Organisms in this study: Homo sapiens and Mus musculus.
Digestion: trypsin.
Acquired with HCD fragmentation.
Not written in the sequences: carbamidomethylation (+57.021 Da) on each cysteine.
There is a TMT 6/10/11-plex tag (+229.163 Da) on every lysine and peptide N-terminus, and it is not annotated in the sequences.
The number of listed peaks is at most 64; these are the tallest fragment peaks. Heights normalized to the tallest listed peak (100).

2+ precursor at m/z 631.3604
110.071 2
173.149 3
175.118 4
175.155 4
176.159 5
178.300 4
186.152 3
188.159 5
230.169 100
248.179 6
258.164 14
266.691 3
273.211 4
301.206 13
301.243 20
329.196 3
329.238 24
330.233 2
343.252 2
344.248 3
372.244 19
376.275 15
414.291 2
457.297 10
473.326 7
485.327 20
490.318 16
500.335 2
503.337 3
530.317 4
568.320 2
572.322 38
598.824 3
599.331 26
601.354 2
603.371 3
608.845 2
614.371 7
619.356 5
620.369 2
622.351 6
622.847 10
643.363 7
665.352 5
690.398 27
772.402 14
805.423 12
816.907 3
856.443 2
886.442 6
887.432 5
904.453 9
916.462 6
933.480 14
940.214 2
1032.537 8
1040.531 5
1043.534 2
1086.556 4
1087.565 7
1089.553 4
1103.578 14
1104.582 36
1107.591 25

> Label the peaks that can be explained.
376.275 y1 +K; 490.318 y2 +N; 619.356 y3 +E; 690.398 y4 +A; 805.423 y5 +D; 933.480 y6 +Q; 329.238 b1 +V; 457.297 b2 +Q; 572.322 b3 +D; 643.363 b4 +A; 772.402 b5 +E; 886.442 b6 +N; 601.354 y3-H2O; 916.462 y6-NH3; 301.243 a1; 622.351 precursor-H2O++; 622.847 precursor-NH3++; 230.169 whole tag

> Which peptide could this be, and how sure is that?
VQDAENK
How sure: very strong
Other contenders: n/a

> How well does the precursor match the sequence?
The m/z should be 631.3613 in theory, so the error is -1.4 ppm.